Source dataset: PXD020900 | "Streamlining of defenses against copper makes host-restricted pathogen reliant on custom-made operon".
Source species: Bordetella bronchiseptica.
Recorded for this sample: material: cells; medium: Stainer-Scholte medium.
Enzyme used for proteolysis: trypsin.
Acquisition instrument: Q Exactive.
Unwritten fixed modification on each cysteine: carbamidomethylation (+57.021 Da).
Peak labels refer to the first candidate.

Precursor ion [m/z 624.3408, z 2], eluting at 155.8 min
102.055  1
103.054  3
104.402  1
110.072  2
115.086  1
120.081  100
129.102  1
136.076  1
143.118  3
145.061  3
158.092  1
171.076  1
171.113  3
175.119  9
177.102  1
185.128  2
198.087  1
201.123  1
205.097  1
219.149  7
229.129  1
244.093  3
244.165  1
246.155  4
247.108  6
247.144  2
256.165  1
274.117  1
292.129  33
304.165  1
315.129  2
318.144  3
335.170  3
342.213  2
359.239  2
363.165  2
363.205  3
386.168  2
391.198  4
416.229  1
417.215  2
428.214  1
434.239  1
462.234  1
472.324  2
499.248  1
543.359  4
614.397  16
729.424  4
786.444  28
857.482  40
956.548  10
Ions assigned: 175.119 [y1+ +R], 246.155 [y2+ +A], 359.239 [y3+ +L], 472.324 [y4+ +L], 543.359 [y5+ +A], 614.397 [y6+ +A], 729.424 [y7+ +D], 786.444 [y8+ +G], 857.482 [y9+ +A], 956.548 [y10+ +V], 145.061 [b2+ +SG], 292.129 [b3+ +F], 391.198 [b4+ +V], 462.234 [b5+ +A], 158.092 [y1-NH3+], 229.129 [y2-NH3+], 342.213 [y3-NH3+], 274.117 [b3-H2O+], 434.239 [a5+], 143.118 [internal-VA-CO], 171.113 [internal-VA], 177.102 [internal-GF-CO], 185.128 [internal-AL], 205.097 [internal-GF], 219.149 [internal-FV-CO], 244.093 [internal-AGD], 247.144 [internal-FV], 256.165 [internal-AAL], 304.165 [internal-GFV], 315.129 [internal-AGDA], 120.081 [F immonium]
Candidate peptides:
- SGFVAGDAALLAR, probability 0.99
Formula: C55H90N16O17 | Bond coverage: 11 of 12 | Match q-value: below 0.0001 | Source protein: Succinyldiaminopimelate transaminase (dapC, A0ABR4RCL4) | Location: 254-266 | Neutral mass: 1246.667 Da